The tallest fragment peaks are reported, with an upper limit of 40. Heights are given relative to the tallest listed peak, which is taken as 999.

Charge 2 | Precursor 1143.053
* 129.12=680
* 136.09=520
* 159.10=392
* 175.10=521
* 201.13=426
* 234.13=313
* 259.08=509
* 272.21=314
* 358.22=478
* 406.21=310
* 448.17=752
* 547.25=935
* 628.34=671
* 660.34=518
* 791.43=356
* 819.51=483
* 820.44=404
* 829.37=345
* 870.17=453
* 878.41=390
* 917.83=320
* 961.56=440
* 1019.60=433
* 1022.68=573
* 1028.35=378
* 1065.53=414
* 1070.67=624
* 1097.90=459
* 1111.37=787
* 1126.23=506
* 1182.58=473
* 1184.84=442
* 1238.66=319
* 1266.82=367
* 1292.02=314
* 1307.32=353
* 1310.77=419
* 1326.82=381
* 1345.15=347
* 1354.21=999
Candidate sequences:
* [+42.0106]-M[+15.9949]EEVIWEQYTVTLQKDSK, 90%
Elemental formula: C101H157N23O35S | Monoisotopic mass: 2284.0933 Da | Bonds covered: 8 of 17 | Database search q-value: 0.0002 | Protein: Tight junction protein 2 (Tjp2, Q9Z0U1) | Protein positions: 1-18 | Protein's organism: Mus musculus | Order not fixed by the main ion series: M1-E3, W6-E7, T10-V11, T12-D16, S17-K18
Fragment assignments:
129.12: y1-H2O
136.09: immonium Y
159.10: immonium W
234.13: y2
448.17: b3
547.25: b4
660.34: b5
819.51: y7
870.17: y14++
1019.60: y9
1182.58: y10
1310.77: y11

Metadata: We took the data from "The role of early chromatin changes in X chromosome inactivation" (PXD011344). The specimen is from Mus musculus. Recorded for this sample: strain: TX1072 female embryonic stem cell line or derived clone; material: embryonic stem cell nuclear extract; extract: anti-FLAG immunoprecipitation, on-bead digest. Proteins were cut into peptides with trypsin. Run on Orbitrap Fusion, fragmented with HCD. Fragment tolerance: 0.5 m/z.